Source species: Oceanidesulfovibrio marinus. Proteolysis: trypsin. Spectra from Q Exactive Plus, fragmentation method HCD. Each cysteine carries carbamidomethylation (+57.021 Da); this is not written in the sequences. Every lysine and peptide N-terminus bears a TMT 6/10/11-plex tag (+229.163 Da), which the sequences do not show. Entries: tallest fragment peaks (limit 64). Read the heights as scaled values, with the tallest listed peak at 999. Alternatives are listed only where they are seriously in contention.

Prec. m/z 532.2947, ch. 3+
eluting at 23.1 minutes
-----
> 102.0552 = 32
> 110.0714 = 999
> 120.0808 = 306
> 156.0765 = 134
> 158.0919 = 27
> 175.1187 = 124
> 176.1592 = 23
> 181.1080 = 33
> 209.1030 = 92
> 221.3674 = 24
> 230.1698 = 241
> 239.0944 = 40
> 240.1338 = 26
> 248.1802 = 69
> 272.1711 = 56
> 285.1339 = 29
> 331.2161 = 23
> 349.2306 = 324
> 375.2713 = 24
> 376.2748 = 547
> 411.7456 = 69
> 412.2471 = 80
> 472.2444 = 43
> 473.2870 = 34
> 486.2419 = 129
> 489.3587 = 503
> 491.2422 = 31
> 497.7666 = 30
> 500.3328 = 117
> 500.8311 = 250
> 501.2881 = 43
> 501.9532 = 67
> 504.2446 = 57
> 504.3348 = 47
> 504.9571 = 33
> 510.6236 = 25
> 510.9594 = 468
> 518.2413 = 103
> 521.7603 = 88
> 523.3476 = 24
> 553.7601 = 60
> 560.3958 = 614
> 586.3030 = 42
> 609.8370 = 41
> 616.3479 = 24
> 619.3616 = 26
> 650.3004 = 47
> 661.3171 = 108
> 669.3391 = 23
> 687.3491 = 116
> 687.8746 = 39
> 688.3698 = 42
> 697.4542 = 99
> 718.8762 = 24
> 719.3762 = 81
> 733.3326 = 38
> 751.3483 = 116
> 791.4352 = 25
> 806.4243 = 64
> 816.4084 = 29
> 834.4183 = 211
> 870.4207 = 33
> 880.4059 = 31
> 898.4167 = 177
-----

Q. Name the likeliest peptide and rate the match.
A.
* M[Oxidation]GSETFHALK	99%

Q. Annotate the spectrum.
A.
Imm-H	110.0714
y3	560.3958
y1	376.2748
y2	489.3587
p-CH4SO 3+	510.9594
y4 2+	349.2306
Imm-F	120.0808
tag ion	230.1698
b6-CH4SO	834.4183
b6	898.4167
b5	751.3483
b5-CH4SO	687.3491
b7 2+	518.2413
y4	697.4542
int(HA)	209.1030
b8 2+	553.7601
b4	650.3004
b4-CH4SO	586.3030
y9 2+	609.8370
b5-H2O	733.3326
y6 2+	473.2870
int(HA-CO)	181.1080
a6	870.4207
Imm-E	102.0552
b6-H2O	880.4059
int(FH)	285.1339

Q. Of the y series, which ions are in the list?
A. y1, y2, y3, y4, y6 and y9.

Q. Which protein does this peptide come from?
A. Enolase (eno, A0A6P1ZJP1), residues 181 to 190.